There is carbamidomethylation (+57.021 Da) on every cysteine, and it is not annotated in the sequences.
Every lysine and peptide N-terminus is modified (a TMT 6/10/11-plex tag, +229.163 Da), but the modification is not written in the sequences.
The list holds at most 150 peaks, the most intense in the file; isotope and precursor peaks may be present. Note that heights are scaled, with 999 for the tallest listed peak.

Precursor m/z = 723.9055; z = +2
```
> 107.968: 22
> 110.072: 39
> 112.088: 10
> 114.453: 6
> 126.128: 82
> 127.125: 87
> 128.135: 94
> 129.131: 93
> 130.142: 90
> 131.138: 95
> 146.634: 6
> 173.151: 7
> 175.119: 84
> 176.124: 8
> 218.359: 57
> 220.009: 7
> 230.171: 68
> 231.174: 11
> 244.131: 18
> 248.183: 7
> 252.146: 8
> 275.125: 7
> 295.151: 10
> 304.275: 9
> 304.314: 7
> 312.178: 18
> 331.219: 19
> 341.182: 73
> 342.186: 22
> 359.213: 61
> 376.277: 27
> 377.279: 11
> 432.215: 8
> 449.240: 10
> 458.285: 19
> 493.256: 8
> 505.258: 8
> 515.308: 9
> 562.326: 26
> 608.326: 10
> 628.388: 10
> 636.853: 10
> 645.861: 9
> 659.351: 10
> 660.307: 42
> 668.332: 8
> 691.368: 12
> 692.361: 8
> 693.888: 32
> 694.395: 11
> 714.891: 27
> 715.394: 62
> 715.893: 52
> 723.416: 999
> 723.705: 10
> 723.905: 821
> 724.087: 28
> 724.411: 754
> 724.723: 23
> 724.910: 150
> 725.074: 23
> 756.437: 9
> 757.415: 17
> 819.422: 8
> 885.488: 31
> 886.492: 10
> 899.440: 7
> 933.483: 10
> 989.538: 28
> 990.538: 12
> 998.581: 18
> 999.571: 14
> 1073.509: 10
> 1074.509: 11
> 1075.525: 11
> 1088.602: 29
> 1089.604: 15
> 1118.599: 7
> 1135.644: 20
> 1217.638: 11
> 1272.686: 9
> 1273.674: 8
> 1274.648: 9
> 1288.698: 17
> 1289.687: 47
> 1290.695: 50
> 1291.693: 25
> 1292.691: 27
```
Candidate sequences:
#1 EVGIQEIHHR	very strong, 99%
Matched intensity: 63%
Bonds covered: 9 of 9
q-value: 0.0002
Protein match: Elongator complex protein 3 (Elp3, D4ACM1)
Annotated peaks: {"110.072": "imm H", "112.088": "imm R-NH3", "126.128": "reporter ion", "127.125": "reporter ion", "128.135": "reporter ion", "129.131": "reporter ion", "130.142": "reporter ion", "131.138": "reporter ion", "175.119": "y1", "176.124": "y1 M+1", "230.171": "intact tag", "231.174": "intact tag M+1", "275.125": "HH internal", "295.151": "y2-NH3", "312.178": "y2", "331.219": "a1", "359.213": "b1", "432.215": "y3-NH3", "449.240": "y3", "458.285": "b2", "515.308": "b3", "562.326": "y4", "628.388": "b4", "636.853": "b9++", "691.368": "y5", "714.891": "precursor-H2O++", "715.394": "precursor-NH3++", "715.893": "precursor-NH3++ M+1", "723.905": "precursor++", "724.411": "precursor++ M+1", "724.910": "precursor++ M+2", "756.437": "b5", "819.422": "y6", "885.488": "b6", "886.492": "b6 M+1", "989.538": "y8", "990.538": "y8 M+1", "998.581": "b7", "1088.602": "y9", "1089.604": "y9 M+1", "1118.599": "b8-NH3", "1135.644": "b8", "1272.686": "b9"}

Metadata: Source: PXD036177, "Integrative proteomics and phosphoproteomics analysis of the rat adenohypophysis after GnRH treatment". Organism: Rattus norvegicus. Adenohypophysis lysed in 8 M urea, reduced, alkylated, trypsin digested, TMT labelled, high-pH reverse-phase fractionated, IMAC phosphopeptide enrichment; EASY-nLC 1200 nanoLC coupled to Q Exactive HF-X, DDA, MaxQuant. Conditions of this sample: material: adenohypophysis; multiplexed conditions: negative control and GnRH (gonadorelin) treated. Digestion enzyme: trypsin. Precursor fragmentation: HCD.